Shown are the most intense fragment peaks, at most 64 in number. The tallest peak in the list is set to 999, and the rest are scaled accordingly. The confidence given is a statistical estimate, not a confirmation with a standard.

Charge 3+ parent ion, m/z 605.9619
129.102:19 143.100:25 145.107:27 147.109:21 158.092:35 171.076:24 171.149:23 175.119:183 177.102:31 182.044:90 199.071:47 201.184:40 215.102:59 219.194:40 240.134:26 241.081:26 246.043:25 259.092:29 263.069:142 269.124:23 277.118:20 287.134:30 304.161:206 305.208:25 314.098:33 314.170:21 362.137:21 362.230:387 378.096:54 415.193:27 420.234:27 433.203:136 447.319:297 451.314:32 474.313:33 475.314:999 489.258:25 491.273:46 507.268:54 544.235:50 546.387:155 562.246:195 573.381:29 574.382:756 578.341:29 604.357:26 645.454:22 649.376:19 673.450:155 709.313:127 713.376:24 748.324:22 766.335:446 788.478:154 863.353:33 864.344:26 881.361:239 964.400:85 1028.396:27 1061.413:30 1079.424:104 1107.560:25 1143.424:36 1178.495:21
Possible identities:
1) [iTRAQ8plex]-GLVVDM[Oxidation]DGFEEER (confidence 0.99)
Calculated monoisotopic mass: 1814.8663 Da
Cleavages seen: 12 of 12
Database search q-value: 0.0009
Protein: Alanine--tRNA ligase, cytoplasmic (Aars1, P50475)
Location: 433-445
Residues whose order the peaks leave open: none
Matched peaks:
y1-NH3	158.092
y1	175.119
int. VD	215.102
int. EE-H2O	241.081
int. EE	259.092
int. DM[Oxidation]	263.069
int. FE	277.118
y2-NH3	287.134
y2	304.161
intact tag	305.208
int. VVD	314.170
int. VDM[Oxidation]	362.137
b1	362.230
int. DM[Oxidation]D	378.096
y3-H2O	415.193
y3	433.203
a2	447.319
b2	475.314
y4-H2O	544.235
a3	546.387
y4	562.246
b3	574.382
a4	645.454
b4	673.450
y5	709.313
y6-H2O	748.324
y6	766.335
b5	788.478
y7-H2O	863.353
y7-H2O M+1	864.344
y7	881.361
y8-CH4SO	964.400
y8	1028.396
y9-CH4SO	1079.424
b8	1107.560
y9	1143.424
y10-CH4SO	1178.495

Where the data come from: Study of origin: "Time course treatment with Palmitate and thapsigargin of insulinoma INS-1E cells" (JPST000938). Organism(s): Rattus rattus. Cleavage enzyme: trypsin. MS2 spectra: HCD, acquired on LTQ Orbitrap Velos.